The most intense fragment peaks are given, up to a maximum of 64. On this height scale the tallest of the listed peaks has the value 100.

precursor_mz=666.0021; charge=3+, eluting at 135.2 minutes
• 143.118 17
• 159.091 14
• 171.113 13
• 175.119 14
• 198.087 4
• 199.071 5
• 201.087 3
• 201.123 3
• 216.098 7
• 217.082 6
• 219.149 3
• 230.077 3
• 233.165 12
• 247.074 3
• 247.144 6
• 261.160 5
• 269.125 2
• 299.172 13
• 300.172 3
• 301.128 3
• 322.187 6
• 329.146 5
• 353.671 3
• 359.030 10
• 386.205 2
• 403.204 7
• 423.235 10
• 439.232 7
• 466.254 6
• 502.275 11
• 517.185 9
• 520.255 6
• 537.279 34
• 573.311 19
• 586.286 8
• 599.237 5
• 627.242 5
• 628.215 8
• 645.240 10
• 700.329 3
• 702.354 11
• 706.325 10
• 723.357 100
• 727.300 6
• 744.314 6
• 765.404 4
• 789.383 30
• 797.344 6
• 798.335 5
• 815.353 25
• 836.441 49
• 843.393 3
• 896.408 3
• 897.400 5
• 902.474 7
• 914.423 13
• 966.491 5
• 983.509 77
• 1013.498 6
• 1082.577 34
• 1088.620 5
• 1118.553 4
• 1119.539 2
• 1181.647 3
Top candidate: AVQSAENDVVFIWNTFR
Probability: 0.99
Could also be: none found
Calculated monoisotopic mass: 1994.9850 Da
Share of listed intensity explained: 74%
Backbone bonds with an ion: 14 of 16
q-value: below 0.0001
Order taken from the database: A1-V2, A5-E6
Matched peaks:
ion	m/z
a2	143.12
Imm-W	159.09
b2	171.11
y1	175.12
internal QS-H2O	198.09
internal AE	201.09
internal QS	216.10
internal VF-CO	219.15
internal ND	230.08
internal FI-CO	233.17
internal VF	247.14
internal FI	261.16
b3	299.17
internal IW	300.17
internal WN	301.13
y2	322.19
internal NDV	329.15
y5-NH3++	353.67
b4	386.21
y3	423.24
b5-H2O	439.23
y4-NH3	520.26
y4	537.28
b6	586.29
b7	700.33
y5-NH3	706.33
y5	723.36
b8-H2O	797.34
b8-NH3	798.34
b8	815.35
y6	836.44
b9-H2O	896.41
b9-NH3	897.40
b9	914.42
y7-NH3	966.49
y7	983.51
b10	1013.50
y8	1082.58
y9	1181.65

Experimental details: Experimental condition: organism: Bdellovibrio bacteriovorus; material: cells; extract: whole cell extract; method: Q Exactive, HCD, 120 min gradient. For digestion, trypsin was used. Frag. method: HCD.